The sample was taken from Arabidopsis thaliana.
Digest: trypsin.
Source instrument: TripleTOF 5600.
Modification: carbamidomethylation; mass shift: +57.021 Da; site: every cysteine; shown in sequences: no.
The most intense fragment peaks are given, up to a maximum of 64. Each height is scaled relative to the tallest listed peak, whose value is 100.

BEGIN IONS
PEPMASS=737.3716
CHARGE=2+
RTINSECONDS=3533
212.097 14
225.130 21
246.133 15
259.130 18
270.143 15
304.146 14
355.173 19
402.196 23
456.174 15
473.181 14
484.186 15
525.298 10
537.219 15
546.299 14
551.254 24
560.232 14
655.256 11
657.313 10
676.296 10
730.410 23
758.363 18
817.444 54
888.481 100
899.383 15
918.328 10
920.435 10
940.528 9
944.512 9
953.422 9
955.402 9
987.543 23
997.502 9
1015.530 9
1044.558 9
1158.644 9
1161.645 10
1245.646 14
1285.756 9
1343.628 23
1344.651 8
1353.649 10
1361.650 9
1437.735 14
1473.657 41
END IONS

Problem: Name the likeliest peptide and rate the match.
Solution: IDSNGVASALLEER
Confidence: near certain

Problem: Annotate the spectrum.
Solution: y4 = 546.299, b7 = 657.313, y6 = 730.410, y7 = 817.444, y8 = 888.481, y9 = 987.543, y10 = 1044.558, y12 = 1245.646, y13-NH3 = 1343.628